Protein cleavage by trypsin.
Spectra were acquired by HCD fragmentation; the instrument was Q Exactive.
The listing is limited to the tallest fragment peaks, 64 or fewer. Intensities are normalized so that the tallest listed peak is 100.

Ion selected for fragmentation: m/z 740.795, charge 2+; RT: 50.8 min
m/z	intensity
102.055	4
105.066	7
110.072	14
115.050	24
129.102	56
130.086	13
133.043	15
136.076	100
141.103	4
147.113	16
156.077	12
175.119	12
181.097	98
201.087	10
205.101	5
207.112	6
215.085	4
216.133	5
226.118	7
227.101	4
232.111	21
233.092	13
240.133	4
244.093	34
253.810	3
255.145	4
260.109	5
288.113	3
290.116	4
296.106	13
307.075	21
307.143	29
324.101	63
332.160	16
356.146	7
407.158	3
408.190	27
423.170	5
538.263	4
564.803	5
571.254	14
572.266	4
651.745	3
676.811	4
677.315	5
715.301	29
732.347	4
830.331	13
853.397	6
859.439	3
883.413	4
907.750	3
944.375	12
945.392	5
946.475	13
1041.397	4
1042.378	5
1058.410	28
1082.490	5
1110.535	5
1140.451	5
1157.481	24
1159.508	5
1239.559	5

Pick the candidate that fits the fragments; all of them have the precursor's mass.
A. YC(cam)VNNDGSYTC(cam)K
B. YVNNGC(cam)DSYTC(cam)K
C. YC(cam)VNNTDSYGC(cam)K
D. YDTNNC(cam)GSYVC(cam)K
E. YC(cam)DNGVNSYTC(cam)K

Answer: A

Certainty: confident, 99%
Peak identities:
129.10,y1-H2O
130.09,y1-NH3
133.04,immonium C(cam)
136.08,immonium Y
147.11,y1
290.12,y2-NH3
296.11,a2
307.14,y2
324.10,b2
407.16,y7-NH3^2
408.19,y3
423.17,b3
571.25,y4
715.30,y6
830.33,y7
944.38,y8
1041.40,y9-NH3
1058.41,y9
1140.45,y10-NH3
1157.48,y10